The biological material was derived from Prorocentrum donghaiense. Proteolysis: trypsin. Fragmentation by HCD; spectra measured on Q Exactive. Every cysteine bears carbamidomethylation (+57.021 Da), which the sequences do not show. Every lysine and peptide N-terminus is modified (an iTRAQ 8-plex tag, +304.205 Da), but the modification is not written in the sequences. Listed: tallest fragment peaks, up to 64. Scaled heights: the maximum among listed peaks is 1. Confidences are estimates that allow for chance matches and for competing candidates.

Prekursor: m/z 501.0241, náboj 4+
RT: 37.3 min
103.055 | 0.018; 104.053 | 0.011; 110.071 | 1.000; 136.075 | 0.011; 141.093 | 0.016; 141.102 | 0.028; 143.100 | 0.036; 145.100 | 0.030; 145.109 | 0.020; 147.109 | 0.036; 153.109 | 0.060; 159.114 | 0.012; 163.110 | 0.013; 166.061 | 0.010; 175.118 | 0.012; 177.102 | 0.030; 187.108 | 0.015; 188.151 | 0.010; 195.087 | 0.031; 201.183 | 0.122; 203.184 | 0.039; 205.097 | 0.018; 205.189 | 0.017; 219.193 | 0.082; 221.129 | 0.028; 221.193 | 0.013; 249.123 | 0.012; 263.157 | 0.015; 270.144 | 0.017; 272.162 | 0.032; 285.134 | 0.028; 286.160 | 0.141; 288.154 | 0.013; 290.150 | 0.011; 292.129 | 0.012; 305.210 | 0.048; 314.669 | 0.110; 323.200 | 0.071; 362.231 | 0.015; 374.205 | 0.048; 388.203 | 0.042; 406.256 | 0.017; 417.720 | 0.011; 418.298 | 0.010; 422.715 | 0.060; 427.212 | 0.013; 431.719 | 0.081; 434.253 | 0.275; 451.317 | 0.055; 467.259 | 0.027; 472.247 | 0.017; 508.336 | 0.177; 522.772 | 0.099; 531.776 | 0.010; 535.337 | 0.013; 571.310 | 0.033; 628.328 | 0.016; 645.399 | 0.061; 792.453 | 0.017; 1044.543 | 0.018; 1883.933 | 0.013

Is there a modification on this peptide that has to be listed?
None.

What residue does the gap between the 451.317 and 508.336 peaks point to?
The step is 57.019; glycine (G) has residue mass 57.021 and matches it.

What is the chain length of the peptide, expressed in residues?
12 residues.

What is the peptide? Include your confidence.
EHGFSVTFFHGK (prob. 99%)

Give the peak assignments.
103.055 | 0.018 [n/a]; 104.053 | 0.011 [n/a]; 110.071 | 1.000 [imm H]; 136.075 | 0.011 [n/a]; 141.093 | 0.016 [n/a]; 141.102 | 0.028 [n/a]; 143.100 | 0.036 [n/a]; 145.100 | 0.030 [n/a]; 145.109 | 0.020 [n/a]; 147.109 | 0.036 [n/a]; 153.109 | 0.060 [n/a]; 159.114 | 0.012 [n/a]; 163.110 | 0.013 [n/a]; 166.061 | 0.010 [n/a]; 175.118 | 0.012 [n/a]; 177.102 | 0.030 [int(GF-CO)]; 187.108 | 0.015 [int(SV)]; 188.151 | 0.010 [n/a]; 195.087 | 0.031 [int(HG)]; 201.183 | 0.122 [n/a]; 203.184 | 0.039 [n/a]; 205.097 | 0.018 [int(GF)]; 205.189 | 0.017 [n/a]; 219.193 | 0.082 [n/a]; 221.129 | 0.028 [int(TF-CO)]; 221.193 | 0.013 [n/a]; 249.123 | 0.012 [int(TF)]; 263.157 | 0.015 [n/a]; 270.144 | 0.017 [int(SVT-H2O)]; 272.162 | 0.032 [n/a]; 285.134 | 0.028 [int(FH)]; 286.160 | 0.141 [b2²⁺]; 288.154 | 0.013 [int(SVT)]; 290.150 | 0.011 [n/a]; 292.129 | 0.012 [int(GFS)]; 305.210 | 0.048 [tag ion]; 314.669 | 0.110 [b3²⁺]; 323.200 | 0.071 [y3²⁺]; 362.231 | 0.015 [n/a]; 374.205 | 0.048 [n/a]; 388.203 | 0.042 [b4²⁺]; 406.256 | 0.017 [a1]; 417.720 | 0.011 [n/a]; 418.298 | 0.010 [n/a]; 422.715 | 0.060 [b5-H2O²⁺]; 427.212 | 0.013 [n/a]; 431.719 | 0.081 [b5²⁺]; 434.253 | 0.275 [b1]; 451.317 | 0.055 [y1]; 467.259 | 0.027 [n/a]; 472.247 | 0.017 [b6-H2O²⁺]; 508.336 | 0.177 [y2]; 522.772 | 0.099 [b7-H2O²⁺]; 531.776 | 0.010 [b7²⁺]; 535.337 | 0.013 [n/a]; 571.310 | 0.033 [b2]; 628.328 | 0.016 [b3]; 645.399 | 0.061 [y3]; 792.453 | 0.017 [n/a]; 1044.543 | 0.018 [b7-H2O]; 1883.933 | 0.013 [n/a]

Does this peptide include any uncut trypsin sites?
The peptide contains none.

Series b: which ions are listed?
b1, b2, b3, b4, b5 and b7.

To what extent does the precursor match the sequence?
The theoretical m/z is 501.0255, which gives an error of -2.8 ppm.

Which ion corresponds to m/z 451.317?
Peak m/z 451.317 -> y1: the last residue (K), charge 1+.